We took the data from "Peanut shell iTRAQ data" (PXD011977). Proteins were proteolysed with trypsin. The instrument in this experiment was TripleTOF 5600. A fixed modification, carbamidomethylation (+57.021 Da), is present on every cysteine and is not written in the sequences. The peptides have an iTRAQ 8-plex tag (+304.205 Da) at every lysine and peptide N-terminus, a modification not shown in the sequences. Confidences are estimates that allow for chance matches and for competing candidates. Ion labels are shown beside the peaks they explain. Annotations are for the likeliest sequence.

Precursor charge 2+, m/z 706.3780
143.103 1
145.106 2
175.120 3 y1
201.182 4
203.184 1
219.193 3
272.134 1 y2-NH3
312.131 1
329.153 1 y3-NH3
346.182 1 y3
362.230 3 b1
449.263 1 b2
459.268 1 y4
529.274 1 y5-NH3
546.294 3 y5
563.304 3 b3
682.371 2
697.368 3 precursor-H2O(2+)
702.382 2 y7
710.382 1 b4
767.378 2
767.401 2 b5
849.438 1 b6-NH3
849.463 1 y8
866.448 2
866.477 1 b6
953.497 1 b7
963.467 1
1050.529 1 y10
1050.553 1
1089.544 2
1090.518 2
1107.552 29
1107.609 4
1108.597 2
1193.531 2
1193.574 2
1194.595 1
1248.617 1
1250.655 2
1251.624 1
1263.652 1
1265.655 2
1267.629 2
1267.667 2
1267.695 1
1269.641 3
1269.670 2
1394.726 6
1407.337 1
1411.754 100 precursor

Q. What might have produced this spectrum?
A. GSNFGVSIGNR
Certainty: confident, 99%